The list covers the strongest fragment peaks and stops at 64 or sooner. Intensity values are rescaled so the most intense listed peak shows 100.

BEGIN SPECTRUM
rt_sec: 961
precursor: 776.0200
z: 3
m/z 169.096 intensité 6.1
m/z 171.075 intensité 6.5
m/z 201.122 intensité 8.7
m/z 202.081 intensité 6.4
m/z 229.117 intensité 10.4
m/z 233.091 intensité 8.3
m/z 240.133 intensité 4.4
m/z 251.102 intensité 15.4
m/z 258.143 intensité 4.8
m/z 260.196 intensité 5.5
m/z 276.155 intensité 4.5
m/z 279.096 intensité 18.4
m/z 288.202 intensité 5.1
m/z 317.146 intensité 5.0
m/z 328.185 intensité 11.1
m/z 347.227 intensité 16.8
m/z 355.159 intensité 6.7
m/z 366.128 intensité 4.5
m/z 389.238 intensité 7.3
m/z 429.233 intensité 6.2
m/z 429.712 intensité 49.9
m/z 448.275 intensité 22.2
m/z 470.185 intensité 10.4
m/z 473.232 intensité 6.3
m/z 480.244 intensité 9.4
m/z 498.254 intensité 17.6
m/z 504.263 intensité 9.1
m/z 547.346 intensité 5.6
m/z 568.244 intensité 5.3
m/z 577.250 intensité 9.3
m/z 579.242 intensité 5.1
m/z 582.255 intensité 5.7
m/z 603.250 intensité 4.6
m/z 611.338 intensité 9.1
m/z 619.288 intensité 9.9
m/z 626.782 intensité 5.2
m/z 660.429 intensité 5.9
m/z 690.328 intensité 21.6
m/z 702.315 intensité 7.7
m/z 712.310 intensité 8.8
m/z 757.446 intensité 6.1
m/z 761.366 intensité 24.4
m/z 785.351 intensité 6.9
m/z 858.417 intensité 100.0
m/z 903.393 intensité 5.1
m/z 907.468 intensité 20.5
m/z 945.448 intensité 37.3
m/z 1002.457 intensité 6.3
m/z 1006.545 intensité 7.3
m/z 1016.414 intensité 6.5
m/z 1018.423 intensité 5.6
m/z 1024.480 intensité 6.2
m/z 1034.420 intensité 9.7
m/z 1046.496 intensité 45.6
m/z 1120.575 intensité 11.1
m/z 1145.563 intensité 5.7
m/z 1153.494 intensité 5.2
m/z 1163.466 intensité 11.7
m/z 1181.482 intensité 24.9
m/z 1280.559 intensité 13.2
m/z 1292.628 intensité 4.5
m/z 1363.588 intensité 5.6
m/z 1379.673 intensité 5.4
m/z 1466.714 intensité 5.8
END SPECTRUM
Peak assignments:
- 169.096: int(PA)
- 201.122: int(VT)
- 202.081: int(SN)
- 229.117: int(DL)
- 240.133: int(PAA)
- 251.102: a2
- 258.143: y2-H2O
- 276.155: y2
- 279.096: b2
- 355.159: int(PAAD)
- 366.128: b3
- 389.238: y3
- 429.712: y8++
- 470.185: int(PAADD)
- 473.232: y9++
- 504.263: y4
- 579.242: b5
- 619.288: y5
- 690.328: y6
- 761.366: y7
- 858.417: y8
- 945.448: y9
- 1016.414: b10-H2O
- 1024.480: y20++
- 1034.420: b10
- 1046.496: y10
- 1145.563: y11
- 1153.494: a11
- 1163.466: b11-H2O
- 1181.482: b11
- 1280.559: b12
- 1292.628: y12
- 1363.588: b13-H2O
- 1379.673: y13
ID: YDSNVSGHSSFVTSPAADDLEK 99%
PTMs: none
Theoretical neutral mass: 2325.0397 Da
Intensity explained: 67%
Protein match: OCIA domain-containing protein 1 (OCIAD1, A0A8C0SG06)
Organism: Canis lupus
Measured neutral mass: 2325.038 Da
Residues whose order the peaks leave open: Y1-D2, N4-V5, S6-S9, E21-K22

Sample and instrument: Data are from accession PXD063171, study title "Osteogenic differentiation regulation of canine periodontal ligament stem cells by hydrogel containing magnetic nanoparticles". Source organism: Canis lupus lupus. Sample conditions: material: periodontal ligament stem cells. Protease used: trypsin. What were the spectra measured on? Q Exactive.